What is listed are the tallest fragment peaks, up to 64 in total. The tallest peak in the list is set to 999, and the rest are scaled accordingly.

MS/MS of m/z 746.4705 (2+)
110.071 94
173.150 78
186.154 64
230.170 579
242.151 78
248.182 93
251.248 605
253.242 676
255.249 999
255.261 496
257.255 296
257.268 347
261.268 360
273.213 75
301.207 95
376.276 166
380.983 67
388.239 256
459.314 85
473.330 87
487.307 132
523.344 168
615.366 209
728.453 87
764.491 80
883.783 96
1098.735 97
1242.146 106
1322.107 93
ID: (tmt)-ASVQLQLFK(tmt) - 99%
Modified residues: a TMT 6/10/11-plex tag on the N-terminus and a TMT 6/10/11-plex tag on K9 | Molecular formula: C64[13C]8H120N14[15N]2O17 | Precursor mass error: +2.5 ppm | Backbone bonds with an ion: 7 of 8 | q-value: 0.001
Peak labels: 230.170: intact tag; 388.239: b_2; 615.366: b_4; 523.344: y_2; 376.276: y_1; 487.307: b_3; 301.207: b_1; 728.453: b_5; 459.314: a_3; 764.491: y_4; 273.213: a_1

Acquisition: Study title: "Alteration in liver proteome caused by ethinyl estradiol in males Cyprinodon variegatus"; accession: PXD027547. Organism(s): Cyprinodon variegatus. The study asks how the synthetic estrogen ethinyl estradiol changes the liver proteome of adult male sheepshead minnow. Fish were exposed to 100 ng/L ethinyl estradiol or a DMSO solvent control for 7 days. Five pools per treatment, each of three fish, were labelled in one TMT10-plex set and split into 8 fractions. Experimental condition: run type: fraction series; material: liver; sex: male; TMT mix: 5 ethinyl estradiol 100 ng/L pools and 5 solvent control (DMSO) pools; time: 7 days exposure. Protein digestion was performed with trypsin. For these measurements the instrument was LTQ Orbitrap Elite.